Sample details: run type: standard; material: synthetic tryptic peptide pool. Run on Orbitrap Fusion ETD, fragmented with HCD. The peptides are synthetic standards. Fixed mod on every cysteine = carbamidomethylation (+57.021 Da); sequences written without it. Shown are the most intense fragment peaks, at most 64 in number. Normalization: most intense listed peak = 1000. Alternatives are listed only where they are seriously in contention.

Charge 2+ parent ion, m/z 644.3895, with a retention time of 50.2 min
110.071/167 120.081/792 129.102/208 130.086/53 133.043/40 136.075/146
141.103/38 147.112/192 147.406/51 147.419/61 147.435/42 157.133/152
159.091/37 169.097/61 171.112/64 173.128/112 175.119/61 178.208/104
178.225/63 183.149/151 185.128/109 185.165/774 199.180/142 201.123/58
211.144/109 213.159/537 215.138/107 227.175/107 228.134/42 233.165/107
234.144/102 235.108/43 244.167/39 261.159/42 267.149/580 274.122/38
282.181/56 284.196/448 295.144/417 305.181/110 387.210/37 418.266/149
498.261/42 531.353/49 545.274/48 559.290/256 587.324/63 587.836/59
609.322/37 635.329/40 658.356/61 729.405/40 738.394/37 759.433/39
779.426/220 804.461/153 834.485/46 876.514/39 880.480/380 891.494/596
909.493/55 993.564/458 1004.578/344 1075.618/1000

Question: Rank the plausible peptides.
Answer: LVALSCLLLASK, very high

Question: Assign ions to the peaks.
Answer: 129.102 y1-H2O | 130.086 y1-NH3 | 133.043 immonium C(cam) | 147.112 y1 | 157.133 AL-CO internal | 171.112 VA internal | 173.128 LS-CO internal | 185.128 AL internal | 185.165 a2 | 199.180 LL-CO internal | 201.123 LS internal | 213.159 b2 | 227.175 LL internal | 234.144 y2 | 274.122 CL internal | 284.196 b3 | 305.181 y3 | 387.210 CLL internal | 418.266 y4 | 531.353 y5 | 804.461 y7 | 891.494 y8 | 1004.578 y9 | 1075.618 y10

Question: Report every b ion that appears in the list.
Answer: b2 and b3.

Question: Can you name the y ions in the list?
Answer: y1, y2, y3, y4, y5, y7, y8, y9 and y10.